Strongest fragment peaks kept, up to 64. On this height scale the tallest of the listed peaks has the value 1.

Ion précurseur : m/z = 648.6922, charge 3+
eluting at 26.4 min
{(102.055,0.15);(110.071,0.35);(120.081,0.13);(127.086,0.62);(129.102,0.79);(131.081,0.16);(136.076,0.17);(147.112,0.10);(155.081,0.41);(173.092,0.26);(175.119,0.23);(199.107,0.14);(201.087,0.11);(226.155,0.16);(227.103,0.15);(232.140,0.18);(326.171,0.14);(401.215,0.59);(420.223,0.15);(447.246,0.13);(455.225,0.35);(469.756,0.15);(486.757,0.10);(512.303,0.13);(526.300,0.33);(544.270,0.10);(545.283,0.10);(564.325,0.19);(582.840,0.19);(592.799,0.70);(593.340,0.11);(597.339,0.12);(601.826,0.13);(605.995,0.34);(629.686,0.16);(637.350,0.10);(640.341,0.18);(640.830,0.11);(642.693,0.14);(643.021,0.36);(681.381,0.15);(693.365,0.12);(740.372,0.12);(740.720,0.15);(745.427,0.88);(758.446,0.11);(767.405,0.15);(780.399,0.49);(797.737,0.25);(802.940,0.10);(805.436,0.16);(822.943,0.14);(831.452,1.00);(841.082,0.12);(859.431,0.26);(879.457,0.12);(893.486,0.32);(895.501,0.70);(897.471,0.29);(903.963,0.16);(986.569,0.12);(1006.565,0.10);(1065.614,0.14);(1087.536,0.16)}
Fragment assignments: 102.055 = imm E, 120.081 = imm F, 127.086 = a2, 129.102 = y1-H2O, 147.112 = y1, 155.081 = b2, 226.155 = int. PK, 420.223 = b8^2+, 447.246 = y7^2+, 455.225 = b5, 469.756 = b9^2+, 526.300 = b10^2+, 564.325 = y4, 582.840 = b11^2+, 597.339 = y15^3+, 601.826 = y10-H2O^2+, 629.686 = y16^3+, 642.693 = prec-H2O^3+, 643.021 = prec-NH3^3+, 693.365 = y5, 745.427 = y12^2+, 780.399 = y6, 802.940 = y13^2+, 822.943 = y14-NH3^2+, 831.452 = y14^2+, 893.486 = y7, 895.501 = y15^2+, 1006.565 = y8
Shortlist:
- GPKGDLRDVLLSENRFK (confident)
PTMs: none; Calculated mass: 1943.0589 Da; Mass error: -2.1 ppm; Matched intensity: 56%; Bonds covered: 12 of 16; Species: Akkermansia muciniphila; Observed mass: 1943.055 Da; Order taken from the database: L6-D8, N14-F16

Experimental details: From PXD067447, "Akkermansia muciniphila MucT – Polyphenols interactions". The sample was prepared from Akkermansia muciniphila ATCC BAA-835. Conditions of this sample: strain: MucT (ATCC BAA-835); material: cells; medium: basal medium; treatment: vehicle control; time: 21 h. The protein sample was treated with trypsin for digestion. Instrument: Orbitrap Exploris 480 (fragmentation by HCD).